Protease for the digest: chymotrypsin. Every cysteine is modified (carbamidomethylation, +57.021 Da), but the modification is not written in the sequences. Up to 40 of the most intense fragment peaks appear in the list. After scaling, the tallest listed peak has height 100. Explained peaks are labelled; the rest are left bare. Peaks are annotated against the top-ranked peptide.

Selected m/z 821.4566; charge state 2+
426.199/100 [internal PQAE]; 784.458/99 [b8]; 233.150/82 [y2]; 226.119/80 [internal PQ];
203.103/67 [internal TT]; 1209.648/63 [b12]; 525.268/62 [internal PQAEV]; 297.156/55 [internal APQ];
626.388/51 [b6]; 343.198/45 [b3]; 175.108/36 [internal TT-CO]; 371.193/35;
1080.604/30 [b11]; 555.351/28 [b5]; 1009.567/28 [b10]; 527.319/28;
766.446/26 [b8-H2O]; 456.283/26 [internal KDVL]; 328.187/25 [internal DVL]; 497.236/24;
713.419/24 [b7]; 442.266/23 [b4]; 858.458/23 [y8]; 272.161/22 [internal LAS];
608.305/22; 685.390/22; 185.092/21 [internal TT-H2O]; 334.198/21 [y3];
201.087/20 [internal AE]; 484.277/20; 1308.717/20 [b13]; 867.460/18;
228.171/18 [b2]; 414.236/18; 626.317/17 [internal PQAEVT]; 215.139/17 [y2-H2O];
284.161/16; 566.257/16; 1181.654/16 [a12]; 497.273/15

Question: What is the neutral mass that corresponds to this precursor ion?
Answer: The expression (m/z − 1.00728) × 2 evaluates to 1640.899 Da.

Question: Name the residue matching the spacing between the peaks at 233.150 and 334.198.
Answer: The gap equals 101.048 and corresponds to threonine (T), which has a residue mass of 101.048.

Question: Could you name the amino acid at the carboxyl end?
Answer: Leucine or isoleucine (L/I)

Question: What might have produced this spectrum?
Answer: VKDVLASAPQAEVTTL
Certainty: 99%

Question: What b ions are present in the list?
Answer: b2, b3, b4, b5, b6, b7, b8, b10, b11, b12 and b13.